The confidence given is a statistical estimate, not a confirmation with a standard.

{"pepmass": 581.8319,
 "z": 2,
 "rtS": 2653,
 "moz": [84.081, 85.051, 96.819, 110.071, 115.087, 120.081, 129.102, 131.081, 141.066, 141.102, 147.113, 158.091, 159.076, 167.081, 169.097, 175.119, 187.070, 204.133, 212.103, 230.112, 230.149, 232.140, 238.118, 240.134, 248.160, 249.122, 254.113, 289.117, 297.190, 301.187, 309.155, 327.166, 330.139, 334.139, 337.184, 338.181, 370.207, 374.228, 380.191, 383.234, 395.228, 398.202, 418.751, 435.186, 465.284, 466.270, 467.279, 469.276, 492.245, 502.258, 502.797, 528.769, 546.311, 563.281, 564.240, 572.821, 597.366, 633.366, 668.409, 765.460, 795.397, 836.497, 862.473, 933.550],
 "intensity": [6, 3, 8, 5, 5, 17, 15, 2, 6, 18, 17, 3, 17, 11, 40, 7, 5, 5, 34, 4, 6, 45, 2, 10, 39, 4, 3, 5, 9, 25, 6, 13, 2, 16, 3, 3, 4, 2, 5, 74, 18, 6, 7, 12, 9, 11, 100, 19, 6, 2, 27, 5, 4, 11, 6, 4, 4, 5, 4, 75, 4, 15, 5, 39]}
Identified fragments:
| m/z | ion |
|---|---|
| 147.113 | y1 +K |
| 204.133 | y2 +G |
| 301.187 | y3 +P |
| 469.276 | y5 +PA |
| 597.366 | y6 +K |
| 668.409 | y7 +A |
| 765.460 | y8 +P |
| 383.234 | y8++ |
| 836.497 | y9 +A |
| 418.751 | y9++ |
| 933.550 | y10 +P |
| 467.279 | y10++ |
| 502.797 | y11++ +A |
| 546.311 | y12++ +S |
| 159.076 | b2 +AS |
| 230.112 | b3 +A |
| 327.166 | b4 +P |
| 398.202 | b5 +A |
| 862.473 | b10 |
| 129.102 | y1-H2O |
| 141.066 | b2-H2O |
| 212.103 | b3-H2O |
| 309.155 | b4-H2O |
| 380.191 | b5-H2O |
| 131.081 | a2 |
| 370.207 | a5 |
| 572.821 | prec-H2O++ |
| 141.102 | internal AP-CO |
| 169.097 | internal AP |
| 240.134 | internal APA |
| 297.190 | internal PAK |
| 337.184 | internal APAP |
| 465.284 | internal PAPAK |
| 84.081 | immonium K-NH3 |
Assignment: ASAPAPAKPAPGK
Confidence in the match: 0.99
Formula: C52H87N15O15
Theoretical neutral mass: 1161.6506 Da
Precursor error: -1.2 ppm

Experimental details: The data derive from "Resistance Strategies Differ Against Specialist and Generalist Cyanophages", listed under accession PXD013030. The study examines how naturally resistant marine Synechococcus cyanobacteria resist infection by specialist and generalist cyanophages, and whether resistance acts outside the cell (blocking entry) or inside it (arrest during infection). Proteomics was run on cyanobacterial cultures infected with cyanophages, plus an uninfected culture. Digestion of the proteins employed trypsin. Fragmentation was carried out by HCD, with Q Exactive as the instrument.